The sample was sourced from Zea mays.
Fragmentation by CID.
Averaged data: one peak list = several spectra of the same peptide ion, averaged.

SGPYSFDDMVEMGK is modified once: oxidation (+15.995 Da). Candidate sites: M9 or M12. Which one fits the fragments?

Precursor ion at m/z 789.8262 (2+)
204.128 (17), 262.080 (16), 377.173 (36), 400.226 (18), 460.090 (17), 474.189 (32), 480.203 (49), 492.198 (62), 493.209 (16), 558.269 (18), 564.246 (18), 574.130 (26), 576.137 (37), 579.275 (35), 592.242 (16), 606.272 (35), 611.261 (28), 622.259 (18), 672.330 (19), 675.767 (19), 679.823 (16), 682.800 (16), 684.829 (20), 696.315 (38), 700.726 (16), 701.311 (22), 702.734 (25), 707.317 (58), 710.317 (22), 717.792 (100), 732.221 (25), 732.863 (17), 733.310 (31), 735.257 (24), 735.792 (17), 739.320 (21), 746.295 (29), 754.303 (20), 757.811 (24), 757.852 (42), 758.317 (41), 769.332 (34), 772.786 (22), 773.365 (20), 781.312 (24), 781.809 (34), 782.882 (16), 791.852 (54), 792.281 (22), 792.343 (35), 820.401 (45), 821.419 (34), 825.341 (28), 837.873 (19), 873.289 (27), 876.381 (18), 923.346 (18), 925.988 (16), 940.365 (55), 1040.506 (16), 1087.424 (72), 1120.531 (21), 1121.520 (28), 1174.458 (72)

Fits M12, not M9: y4 at 480.203 and y5 at 579.275. The modified residue is M12: SGPYSFDDMVEM(ox)GK.

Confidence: 99%
Labelled peaks: y2 (204.128), y4 (480.203), y5 (579.275), y6 (710.317), y7 (825.341), y8 (940.365), y9 (1087.424), y10 (1174.458), y12^2 (717.792), y13^2 (746.295), b5 (492.198), b7 (754.303), y8-NH3 (923.346), b5-H2O (474.189), prec-CH4SO^2 (757.811), prec-NH3^2 (781.312), b5 13C (493.209), prec-CH4SO^2 13C (758.317), prec-NH3^2 13C (781.809)